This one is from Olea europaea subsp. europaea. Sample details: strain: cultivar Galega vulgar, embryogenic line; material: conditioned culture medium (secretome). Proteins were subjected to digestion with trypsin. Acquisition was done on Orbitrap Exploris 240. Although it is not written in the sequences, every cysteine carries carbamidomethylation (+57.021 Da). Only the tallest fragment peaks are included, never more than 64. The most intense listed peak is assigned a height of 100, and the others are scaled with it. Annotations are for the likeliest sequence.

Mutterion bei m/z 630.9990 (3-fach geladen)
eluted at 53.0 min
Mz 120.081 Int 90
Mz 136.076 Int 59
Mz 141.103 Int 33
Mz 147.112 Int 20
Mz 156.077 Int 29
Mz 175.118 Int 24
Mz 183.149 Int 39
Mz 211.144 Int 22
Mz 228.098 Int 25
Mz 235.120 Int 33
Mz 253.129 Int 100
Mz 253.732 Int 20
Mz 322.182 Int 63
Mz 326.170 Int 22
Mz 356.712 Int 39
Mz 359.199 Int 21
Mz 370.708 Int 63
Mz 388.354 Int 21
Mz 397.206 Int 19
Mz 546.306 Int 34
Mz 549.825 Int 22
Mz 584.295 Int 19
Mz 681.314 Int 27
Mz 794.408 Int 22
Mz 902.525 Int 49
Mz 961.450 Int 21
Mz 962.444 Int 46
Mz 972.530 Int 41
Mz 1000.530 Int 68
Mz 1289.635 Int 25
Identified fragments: y2 at 253.129; imm F at 120.081; b8 at 1000.530; b5 2+ at 322.182; b6 2+ at 370.708; imm Y at 136.076; a8 at 972.530; PL-CO internal at 183.149; b4 at 546.306; y2-H2O at 235.120; y1 at 156.077; y6 at 681.314; PL internal at 211.144; y7 at 794.408; PLD internal at 326.170; PLDA internal at 397.206
Possible sequences:
#1 FELRPPPYPLDALEPH (prob. 99%)
Modified residues: none
Molecular formula: C90H131N21O24
Theoretical neutral mass: 1889.9676 Da
Matched intensity: 66%
Bond coverage: 8 of 15
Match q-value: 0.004
Organism: Olea europaea
Residues the ladder does not order: F1-R4, P7-Y8, D11-E14